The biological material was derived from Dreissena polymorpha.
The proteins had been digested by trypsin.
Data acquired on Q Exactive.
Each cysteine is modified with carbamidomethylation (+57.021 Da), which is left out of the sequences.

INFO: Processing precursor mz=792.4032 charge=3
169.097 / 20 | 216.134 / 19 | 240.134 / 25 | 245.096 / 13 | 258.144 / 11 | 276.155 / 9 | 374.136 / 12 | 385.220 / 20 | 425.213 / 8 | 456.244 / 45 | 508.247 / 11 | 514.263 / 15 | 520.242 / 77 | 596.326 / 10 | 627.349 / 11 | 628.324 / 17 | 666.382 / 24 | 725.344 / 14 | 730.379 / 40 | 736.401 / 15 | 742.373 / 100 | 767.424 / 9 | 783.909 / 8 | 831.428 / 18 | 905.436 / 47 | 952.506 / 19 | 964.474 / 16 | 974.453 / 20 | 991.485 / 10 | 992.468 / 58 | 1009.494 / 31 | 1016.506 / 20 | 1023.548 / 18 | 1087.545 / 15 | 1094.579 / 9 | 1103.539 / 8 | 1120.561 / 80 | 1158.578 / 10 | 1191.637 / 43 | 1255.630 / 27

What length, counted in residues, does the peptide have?
Length: 21 residues.

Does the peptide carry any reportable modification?
Yes, list oxidation on M19.

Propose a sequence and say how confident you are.
1. RLDEIDYSKPAAGQTPLPM(+15.99)EK (99%)

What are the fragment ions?
int. PA at 169.10; int. SK at 216.13; int. PAA at 240.13; int. PM(+15.99) at 245.10; y2-H2O at 258.14; y2 at 276.16; int. PM(+15.99)E at 374.14; b3 at 385.22; int. PAAGQ at 425.21; y4-CH4SO at 456.24; b4 at 514.26; y4 at 520.24; y12-CH4SO²⁺ at 596.33; b5 at 627.35; y12²⁺ at 628.32; y6-CH4SO at 666.38; b6-NH3 at 725.34; y6 at 730.38; b6 at 742.37; y7 at 831.43; b7 at 905.44; y9-CH4SO at 952.51; a8 at 964.47; b8-H2O at 974.45; b8 at 992.47; y9 at 1016.51; y10-CH4SO at 1023.55; y10 at 1087.55; y11-CH4SO at 1094.58; b9-NH3 at 1103.54; b9 at 1120.56; y11 at 1158.58; y12-CH4SO at 1191.64; y12 at 1255.63